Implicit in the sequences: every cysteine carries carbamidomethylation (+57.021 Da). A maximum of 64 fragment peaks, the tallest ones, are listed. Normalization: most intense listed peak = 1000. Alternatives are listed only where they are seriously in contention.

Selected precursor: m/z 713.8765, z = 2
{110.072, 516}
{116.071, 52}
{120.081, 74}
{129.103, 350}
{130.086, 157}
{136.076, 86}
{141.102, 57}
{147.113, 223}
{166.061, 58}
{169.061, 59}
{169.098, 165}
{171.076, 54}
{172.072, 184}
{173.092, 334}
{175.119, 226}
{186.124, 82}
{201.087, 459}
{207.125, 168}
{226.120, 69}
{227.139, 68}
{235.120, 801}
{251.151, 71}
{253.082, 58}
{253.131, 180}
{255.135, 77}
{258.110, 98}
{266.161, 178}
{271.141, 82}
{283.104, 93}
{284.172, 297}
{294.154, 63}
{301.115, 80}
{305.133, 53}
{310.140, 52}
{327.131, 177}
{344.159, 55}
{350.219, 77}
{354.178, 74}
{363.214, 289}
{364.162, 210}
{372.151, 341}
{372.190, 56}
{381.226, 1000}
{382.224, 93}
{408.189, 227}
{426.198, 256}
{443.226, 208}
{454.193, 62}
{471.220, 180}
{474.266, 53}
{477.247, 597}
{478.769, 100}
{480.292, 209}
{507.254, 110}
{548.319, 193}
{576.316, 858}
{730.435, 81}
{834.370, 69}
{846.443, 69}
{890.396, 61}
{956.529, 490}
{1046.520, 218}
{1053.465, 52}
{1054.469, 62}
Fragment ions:
ion	m/z
y1 +K	147.113
y2 +H	284.172
y3 +P	381.226
y4 +V	480.292
y6 +HL	730.435
y8 +PE	956.529
y8++	478.769
b2 +AE	201.087
b3 +G	258.110
b4 +N	372.151
b5 +V	471.220
b8 +PEH	834.370
b10 +LV	1046.520
y1-H2O	129.103
y1-NH3	130.086
y2-H2O	266.161
y3-H2O	363.214
y10-H2O++	576.316
b5-NH3	454.193
a2	173.092
a4	344.159
a5	443.226
internal GN	172.072
internal PH-CO	207.125
internal PH	235.120
internal HL	251.151
internal GNV	271.141
internal EGN-H2O	283.104
internal EGN	301.115
internal HLV	350.219
internal PEH	364.162
internal PEHL	477.247
imm H	110.072
Candidate: AEGNVPEHLVPHK
Match probability: 0.99
Alternatives: none in contention
Mods: none; Molecular formula: C63H99N19O19; Precursor error: +1.4 ppm; Matched intensity: 75%; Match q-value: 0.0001; Taxon: Neurospora crassa; Observed mass: 1425.738 Da

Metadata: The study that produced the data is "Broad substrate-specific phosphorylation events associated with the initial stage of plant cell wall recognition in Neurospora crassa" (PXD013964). Species of origin: Neurospora crassa. Proteolytic enzyme: trypsin. Data were collected on Q Exactive.